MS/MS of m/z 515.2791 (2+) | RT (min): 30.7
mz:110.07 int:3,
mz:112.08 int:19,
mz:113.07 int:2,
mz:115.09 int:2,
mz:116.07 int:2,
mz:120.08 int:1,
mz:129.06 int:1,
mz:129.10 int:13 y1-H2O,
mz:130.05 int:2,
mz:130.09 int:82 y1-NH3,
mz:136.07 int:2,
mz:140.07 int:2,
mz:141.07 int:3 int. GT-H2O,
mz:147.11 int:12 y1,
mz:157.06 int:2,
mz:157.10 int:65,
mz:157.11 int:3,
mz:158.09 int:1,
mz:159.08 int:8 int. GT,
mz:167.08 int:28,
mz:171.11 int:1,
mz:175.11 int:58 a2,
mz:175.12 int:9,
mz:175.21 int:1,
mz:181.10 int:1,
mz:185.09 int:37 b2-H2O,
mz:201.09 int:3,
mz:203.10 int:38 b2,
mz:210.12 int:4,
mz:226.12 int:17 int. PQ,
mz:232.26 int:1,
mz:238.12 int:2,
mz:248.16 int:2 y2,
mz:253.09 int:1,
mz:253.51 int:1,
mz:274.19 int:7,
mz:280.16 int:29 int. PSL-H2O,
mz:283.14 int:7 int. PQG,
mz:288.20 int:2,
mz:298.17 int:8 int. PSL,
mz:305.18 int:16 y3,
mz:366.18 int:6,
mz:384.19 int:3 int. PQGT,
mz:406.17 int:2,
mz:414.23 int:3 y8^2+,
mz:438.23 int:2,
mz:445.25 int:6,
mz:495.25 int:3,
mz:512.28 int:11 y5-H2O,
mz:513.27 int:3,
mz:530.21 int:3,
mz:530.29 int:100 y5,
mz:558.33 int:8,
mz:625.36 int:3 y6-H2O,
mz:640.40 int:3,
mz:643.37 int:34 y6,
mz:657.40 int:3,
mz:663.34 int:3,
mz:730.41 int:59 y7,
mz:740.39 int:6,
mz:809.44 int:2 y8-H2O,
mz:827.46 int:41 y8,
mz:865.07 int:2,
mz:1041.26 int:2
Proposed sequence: TTPSLPQGTK (prob. 0.99)
Precursor error: -6.4 ppm
From protein: Coiled-coil domain-containing protein 121 (CCDC121, Q6ZUS5)
Protein positions: 263-272
Species: Homo sapiens
Stretches of unproven order: P6-Q7

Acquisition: Biological source: Homo sapiens. Digested with trypsin. Which fragmentation method? HCD.